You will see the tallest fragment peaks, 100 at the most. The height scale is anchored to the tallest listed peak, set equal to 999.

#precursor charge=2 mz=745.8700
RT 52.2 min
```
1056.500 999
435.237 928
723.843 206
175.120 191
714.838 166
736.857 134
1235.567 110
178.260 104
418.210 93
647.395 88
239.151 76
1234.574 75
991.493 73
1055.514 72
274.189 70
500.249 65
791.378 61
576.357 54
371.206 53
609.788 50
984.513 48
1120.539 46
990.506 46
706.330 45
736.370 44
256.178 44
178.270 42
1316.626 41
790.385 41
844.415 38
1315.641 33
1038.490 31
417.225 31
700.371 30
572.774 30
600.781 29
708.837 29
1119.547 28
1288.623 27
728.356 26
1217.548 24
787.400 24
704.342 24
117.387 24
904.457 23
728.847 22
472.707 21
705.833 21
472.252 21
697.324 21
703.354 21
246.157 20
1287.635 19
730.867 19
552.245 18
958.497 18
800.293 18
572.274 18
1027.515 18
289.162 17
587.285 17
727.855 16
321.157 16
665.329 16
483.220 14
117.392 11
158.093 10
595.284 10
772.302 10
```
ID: VRDESISGPN[+0.9840]PYR
Probability: 0.99
Formula: C63H99N19O23
Calculated monoisotopic mass: 1489.7161 Da
Bond coverage: 9 of 12
Residues the ladder does not order: V1-R2, P9-N10, P11-Y12
Fragment assignments: 158.09: y1-NH3, 175.12: y1, 239.15: b2-NH3, 256.18: b2, 321.16: y2-NH3, 371.21: b3, 417.23: y3-H2O, 418.21: y3-NH3, 435.24: y3, 472.25: a4, 483.22: b4-NH3, 500.25: b4, 587.29: b5, 700.37: b6, 704.34: y6, 736.86: p-H2O++, 787.40: b7, 791.38: y7, 844.42: b8, 904.46: y8, 991.49: y9, 1038.49: b10-H2O, 1056.50: b10, 1120.54: y10, 1217.55: y11-H2O, 1235.57: y11, 1288.62: a12, 1316.63: b12

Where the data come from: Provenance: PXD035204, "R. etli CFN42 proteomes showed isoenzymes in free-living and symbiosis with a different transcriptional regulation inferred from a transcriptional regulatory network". Organism: Rhizobium etli CFN 42. Sample conditions: strain: CFN42; material: bacteroids from root nodules; setting: symbiosis with Phaseolus vulgaris; time: 18 days post-inoculation. Proteins were subjected to digestion with trypsin. Data were collected with HCD fragmentation on LTQ.